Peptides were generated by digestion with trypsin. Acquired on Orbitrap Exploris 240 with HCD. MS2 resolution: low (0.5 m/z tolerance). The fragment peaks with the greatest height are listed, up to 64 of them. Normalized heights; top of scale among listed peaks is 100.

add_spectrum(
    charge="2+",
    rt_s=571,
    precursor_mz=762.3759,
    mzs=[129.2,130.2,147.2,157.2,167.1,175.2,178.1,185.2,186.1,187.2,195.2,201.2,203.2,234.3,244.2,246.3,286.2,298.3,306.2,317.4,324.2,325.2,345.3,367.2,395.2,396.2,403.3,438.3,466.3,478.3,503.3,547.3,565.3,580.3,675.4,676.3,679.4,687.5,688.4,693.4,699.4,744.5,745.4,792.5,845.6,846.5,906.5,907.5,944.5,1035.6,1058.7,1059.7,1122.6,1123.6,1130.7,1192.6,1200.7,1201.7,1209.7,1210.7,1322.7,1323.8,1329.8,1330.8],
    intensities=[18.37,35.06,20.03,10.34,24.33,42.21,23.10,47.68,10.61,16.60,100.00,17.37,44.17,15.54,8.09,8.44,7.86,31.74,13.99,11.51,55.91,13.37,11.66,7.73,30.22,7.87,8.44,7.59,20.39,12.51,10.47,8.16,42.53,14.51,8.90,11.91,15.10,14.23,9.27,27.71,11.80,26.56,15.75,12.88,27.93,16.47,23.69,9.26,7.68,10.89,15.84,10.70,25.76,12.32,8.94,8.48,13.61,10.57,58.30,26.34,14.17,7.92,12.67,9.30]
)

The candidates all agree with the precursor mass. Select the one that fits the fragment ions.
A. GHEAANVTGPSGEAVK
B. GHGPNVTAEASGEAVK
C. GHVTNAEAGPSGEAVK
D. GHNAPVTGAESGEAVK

A, sequence GHEAANVTGPSGEAVK. b and y ions with a match: 18 for A, 8 for B, 12 for C and 9 for D.

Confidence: 99%
Explained peaks: 129.2 = y(1)-H2O | 130.2 = y(1)-NH3 | 147.2 = y(1) | 167.1 = a(2) | 195.2 = b(2) | 246.3 = y(2) | 306.2 = b(3)-H2O | 317.4 = y(3) | 324.2 = b(3) | 367.2 = a(4) | 395.2 = b(4) | 396.2 = b(4)+i | 438.3 = a(5) | 466.3 = b(5) | 503.3 = y(5) | 565.3 = y(12)^2 | 580.3 = b(6) | 679.4 = b(7) | 687.5 = y(7) | 744.5 = y(8) | 745.4 = y(8)+i | 845.6 = y(9) | 846.5 = y(9)+i | 906.5 = a(10) | 944.5 = y(10) | 1058.7 = y(11) | 1059.7 = y(11)+i | 1200.7 = y(13) | 1201.7 = y(13)+i | 1329.8 = y(14) | 1330.8 = y(14)+i